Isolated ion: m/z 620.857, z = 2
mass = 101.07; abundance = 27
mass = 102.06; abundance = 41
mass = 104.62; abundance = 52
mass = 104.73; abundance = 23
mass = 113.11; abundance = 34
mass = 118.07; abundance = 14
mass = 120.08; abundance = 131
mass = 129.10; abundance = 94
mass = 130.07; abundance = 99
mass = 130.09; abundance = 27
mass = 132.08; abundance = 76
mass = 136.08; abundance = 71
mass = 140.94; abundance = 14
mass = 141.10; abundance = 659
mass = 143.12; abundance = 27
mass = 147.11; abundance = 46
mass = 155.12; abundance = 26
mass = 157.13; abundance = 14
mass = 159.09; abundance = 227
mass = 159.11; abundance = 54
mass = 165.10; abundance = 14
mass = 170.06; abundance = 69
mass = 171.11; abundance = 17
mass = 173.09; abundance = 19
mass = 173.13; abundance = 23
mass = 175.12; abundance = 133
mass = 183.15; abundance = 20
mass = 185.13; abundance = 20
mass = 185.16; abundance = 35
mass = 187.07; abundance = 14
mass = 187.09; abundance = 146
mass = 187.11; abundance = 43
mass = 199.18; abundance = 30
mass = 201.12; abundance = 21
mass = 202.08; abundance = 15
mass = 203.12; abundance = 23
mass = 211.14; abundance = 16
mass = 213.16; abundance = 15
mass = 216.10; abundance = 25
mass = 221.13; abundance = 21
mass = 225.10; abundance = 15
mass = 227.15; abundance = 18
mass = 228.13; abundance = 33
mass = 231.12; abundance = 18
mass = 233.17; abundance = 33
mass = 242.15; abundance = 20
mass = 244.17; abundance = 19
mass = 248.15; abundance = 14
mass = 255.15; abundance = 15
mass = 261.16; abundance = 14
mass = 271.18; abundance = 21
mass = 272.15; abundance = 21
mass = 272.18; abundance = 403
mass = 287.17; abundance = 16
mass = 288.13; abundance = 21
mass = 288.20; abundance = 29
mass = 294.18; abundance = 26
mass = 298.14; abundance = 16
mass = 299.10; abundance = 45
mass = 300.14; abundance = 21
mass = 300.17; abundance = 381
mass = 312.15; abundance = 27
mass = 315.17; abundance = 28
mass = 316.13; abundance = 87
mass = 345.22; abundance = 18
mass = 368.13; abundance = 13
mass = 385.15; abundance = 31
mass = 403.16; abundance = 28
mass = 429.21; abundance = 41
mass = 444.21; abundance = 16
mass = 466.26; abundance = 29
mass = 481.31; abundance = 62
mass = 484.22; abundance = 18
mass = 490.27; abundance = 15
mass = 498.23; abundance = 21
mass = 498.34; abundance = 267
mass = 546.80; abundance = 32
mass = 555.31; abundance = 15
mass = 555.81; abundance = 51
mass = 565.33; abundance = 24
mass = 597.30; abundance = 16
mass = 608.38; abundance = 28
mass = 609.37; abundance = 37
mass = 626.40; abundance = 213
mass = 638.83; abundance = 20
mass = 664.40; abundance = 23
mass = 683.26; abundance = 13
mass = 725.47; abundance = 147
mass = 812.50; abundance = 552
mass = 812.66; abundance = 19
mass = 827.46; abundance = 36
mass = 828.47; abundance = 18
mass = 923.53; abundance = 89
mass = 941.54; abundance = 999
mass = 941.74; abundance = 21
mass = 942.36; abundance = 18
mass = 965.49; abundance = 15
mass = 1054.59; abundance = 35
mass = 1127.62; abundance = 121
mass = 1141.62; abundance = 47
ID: IWESVQPLLR (prob. 0.99)
Mods: none
Calculated mass: 1239.6976 Da
Bonds covered: 8 of 9
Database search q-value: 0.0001
Neutral mass: 1239.699 Da
Fragment matches: 101.07: Q immonium; 102.06: E immonium; 159.09: W immonium; 175.12: y1; 183.15: internal PL-28; 211.14: internal PL; 228.13: internal VQ; 271.18: y2-17; 272.18: a2; 288.13: internal WE-28; 288.20: y2; 300.17: b2; 315.17: internal SVQ; 316.13: internal WE; 385.15: internal WES-18; 403.16: internal WES; 429.21: b3; 444.21: internal ESVQ; 481.31: y4-17; 498.23: b4-18; 498.34: y4; 555.31: y9-18^2; 555.81: y9-17^2; 597.30: b5-18; 609.37: y5-17; 626.40: y5; 725.47: y6; 812.50: y7; 923.53: y8-18; 941.54: y8; 1127.62: y9
Looks chimeric with: VSGGLYVVTAFK, 2+, precursor 620.85. Ions: 147.11: y1; 187.11: b2; 294.18: y2; 466.26: y4; 565.33: y5; 664.40: y6; 1054.59: y10; 1141.62: y11

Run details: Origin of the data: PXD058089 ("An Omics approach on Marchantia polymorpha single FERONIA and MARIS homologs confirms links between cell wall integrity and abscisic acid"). Species: Marchantia polymorpha. Experimental condition: run type: fraction series; material: thallus with rhizoids; pooled conditions: Tak-1, Tak-2, Mpfer-1, Mpmri-1; extract: strong cation exchange fractionation; fraction: SCX fraction 8. Protease used: trypsin. Which instrument and fragmentation? Q Exactive Plus and HCD.